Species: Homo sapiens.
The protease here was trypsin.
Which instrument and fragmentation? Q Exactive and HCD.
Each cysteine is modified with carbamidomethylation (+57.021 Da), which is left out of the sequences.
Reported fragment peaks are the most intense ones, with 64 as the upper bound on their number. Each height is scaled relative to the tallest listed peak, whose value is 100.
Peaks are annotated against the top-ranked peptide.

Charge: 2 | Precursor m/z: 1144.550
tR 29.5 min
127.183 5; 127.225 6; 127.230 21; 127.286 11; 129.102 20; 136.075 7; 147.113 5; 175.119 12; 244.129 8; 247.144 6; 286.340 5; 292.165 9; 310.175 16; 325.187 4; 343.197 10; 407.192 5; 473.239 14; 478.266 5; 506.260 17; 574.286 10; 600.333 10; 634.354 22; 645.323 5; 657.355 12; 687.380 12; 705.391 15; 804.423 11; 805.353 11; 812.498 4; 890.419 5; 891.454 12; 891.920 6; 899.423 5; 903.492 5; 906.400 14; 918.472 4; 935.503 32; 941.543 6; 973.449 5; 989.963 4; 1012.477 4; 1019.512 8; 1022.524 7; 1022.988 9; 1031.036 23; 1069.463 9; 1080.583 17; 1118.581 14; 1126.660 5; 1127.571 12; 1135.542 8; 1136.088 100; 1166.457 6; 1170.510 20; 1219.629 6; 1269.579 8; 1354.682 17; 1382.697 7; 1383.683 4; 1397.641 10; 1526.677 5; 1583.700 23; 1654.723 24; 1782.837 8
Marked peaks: y13 (1583.700), b5 (634.354), y9 (1170.510), y1-H2O (129.102), b4 (506.260), y2 (310.175), b6 (705.391), y3 (473.239), b10 (1118.581), y7 (906.400), b8 (891.454), b6-H2O (687.380), y6 (805.353), b3 (343.197), y4 (574.286), y11 (1397.641), y8 (1069.463), y2-H2O (292.165), y17^2 (1022.988), y10 (1269.579), precursor-H2O^2 (1135.542), b9 (1019.512), y15 (1782.837), b2 (244.129), b12 (1382.697), immonium Y (136.075), b11 (1219.629), y15^2 (891.920), y5 (645.323), y12 (1526.677), y16^2 (973.449), b16-H2O^2 (899.423), a4 (478.266), y1 (147.113), b3-H2O (325.187), b17^2 (989.963)
Matches:
1) KDVYKAGEQVTYTCATYYK	99%
Modifications: only the fixed ones | Calculated mass: 2287.0831 Da | Explained intensity: 49% | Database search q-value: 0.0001 | Neutral mass: 2287.085 Da